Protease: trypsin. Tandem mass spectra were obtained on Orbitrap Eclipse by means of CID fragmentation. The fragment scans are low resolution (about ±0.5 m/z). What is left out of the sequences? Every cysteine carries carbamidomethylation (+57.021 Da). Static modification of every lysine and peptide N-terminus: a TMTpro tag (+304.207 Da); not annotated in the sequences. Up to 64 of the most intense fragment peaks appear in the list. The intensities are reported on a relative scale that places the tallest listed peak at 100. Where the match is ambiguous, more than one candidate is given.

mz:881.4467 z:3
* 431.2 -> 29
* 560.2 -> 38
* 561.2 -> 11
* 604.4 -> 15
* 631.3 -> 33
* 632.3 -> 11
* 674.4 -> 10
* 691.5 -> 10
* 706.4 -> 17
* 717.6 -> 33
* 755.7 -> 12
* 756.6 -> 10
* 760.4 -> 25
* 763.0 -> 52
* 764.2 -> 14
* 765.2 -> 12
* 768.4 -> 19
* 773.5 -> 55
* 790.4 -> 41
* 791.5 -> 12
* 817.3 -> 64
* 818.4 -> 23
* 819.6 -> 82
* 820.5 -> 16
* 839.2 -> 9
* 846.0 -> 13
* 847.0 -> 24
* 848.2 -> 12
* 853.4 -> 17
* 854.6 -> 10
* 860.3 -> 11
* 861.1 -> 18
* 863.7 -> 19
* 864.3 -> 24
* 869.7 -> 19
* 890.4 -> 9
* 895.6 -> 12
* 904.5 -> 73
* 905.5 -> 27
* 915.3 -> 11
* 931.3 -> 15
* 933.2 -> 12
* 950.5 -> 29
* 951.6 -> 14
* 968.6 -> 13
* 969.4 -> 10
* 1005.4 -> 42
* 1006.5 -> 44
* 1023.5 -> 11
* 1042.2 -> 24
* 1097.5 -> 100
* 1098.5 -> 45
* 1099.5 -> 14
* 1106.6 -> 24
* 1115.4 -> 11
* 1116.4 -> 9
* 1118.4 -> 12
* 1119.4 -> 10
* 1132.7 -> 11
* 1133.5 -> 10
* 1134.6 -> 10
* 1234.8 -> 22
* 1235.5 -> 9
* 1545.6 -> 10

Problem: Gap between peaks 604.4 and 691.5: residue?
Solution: The gap comes to 87.1. The residue that fits is serine (S), residue mass 87.0.

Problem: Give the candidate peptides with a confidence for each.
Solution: SVLSVCFPGCLLTSGEAEQQR
Assignment confidence: very strong

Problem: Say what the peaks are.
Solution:
m/z 431.2: y3
m/z 560.2: y4
m/z 561.2: y4 iso1
m/z 604.4: b3
m/z 631.3: y5
m/z 632.3: y5 iso1
m/z 691.5: b4
m/z 706.4: b10^2
m/z 760.4: y6
m/z 763.0: b11^2
m/z 773.5: y14^2
m/z 790.4: b5
m/z 791.5: b5 iso1
m/z 817.3: y7
m/z 818.4: y7 iso1
m/z 819.6: b12^2
m/z 847.0: y15^2
m/z 861.1: b13-18^2
m/z 904.5: y8 or b14-18^2
m/z 933.2: b15-18^2
m/z 950.5: b6
m/z 951.6: b6 iso1
m/z 1005.4: y9
m/z 1006.5: b16^2
m/z 1042.2: b17^2
m/z 1097.5: b7 or b18-18^2
m/z 1106.6: b18^2
m/z 1118.4: y10
m/z 1119.4: y10 iso1
m/z 1234.8: b20^2
m/z 1545.6: y14